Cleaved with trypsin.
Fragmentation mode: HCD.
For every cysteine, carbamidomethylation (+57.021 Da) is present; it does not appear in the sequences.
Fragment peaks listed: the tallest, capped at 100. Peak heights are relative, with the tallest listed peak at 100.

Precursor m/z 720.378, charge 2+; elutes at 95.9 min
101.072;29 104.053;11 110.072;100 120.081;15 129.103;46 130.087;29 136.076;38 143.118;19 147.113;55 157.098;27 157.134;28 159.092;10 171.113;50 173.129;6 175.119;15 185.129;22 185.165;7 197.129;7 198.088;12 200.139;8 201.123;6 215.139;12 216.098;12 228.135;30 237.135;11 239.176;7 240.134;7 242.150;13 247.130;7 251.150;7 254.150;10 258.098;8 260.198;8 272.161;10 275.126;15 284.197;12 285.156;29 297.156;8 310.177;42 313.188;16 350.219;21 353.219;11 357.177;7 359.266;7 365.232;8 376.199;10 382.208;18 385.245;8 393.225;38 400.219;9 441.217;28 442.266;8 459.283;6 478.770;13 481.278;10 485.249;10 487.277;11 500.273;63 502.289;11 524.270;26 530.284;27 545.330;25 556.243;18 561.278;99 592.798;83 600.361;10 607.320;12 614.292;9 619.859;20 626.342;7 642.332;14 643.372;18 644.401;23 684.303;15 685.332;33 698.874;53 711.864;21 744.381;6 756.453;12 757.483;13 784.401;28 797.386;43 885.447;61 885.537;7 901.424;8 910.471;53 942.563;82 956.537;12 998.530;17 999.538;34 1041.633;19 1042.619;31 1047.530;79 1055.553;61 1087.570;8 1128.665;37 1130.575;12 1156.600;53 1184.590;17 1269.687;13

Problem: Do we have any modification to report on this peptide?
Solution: Yes. Modification entry: carbamylation on the N-terminus.

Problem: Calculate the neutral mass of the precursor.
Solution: 1438.741 Da, i.e. (m/z − 1.00728) × 2.

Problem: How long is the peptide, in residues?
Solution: 11 amino acid residues.

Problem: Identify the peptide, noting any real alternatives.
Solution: [Carbamyl]-LVHHILQDMYK
Assignment confidence: 0.99

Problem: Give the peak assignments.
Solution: y1+ at 147.113; y2+ at 310.177; y3+ at 441.217; y4+ at 556.243; y5+ at 684.303; y6+ at 797.386; y7+ at 910.471; y8+ at 1047.530; y8++ at 524.270; y9+ at 1184.590; y9++ at 592.798; y10++ at 642.332; b1+ at 157.098; b3+ at 393.225; b4+ at 530.284; b5+ at 643.372; b6+ at 756.453; b8+ at 999.538; b8++ at 500.273; b9+ at 1130.575; y1-NH3+ at 130.087; a1+ at 129.103; a3+ at 365.232; a4+ at 502.289; precursor-NH3++ at 711.864; int VH at 237.135; int LQ at 242.150; int HH-CO at 247.130; int HI at 251.150; int HH at 275.126; int LQD at 357.177; int VHHI at 487.277; Imm-Q at 101.072; Imm-M at 104.053; Imm-H at 110.072; Imm-Y at 136.076

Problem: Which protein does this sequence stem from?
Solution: THUMP domain-containing protein 1 (THUMPD1, Q9NXG2), residues 140 to 150.

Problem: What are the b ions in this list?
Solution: b1, b3, b4, b5, b6, b8 and b9.

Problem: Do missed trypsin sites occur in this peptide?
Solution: Missed sites: 0.

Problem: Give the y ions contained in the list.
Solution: y1, y2, y3, y4, y5, y6, y7, y8, y9 and y10.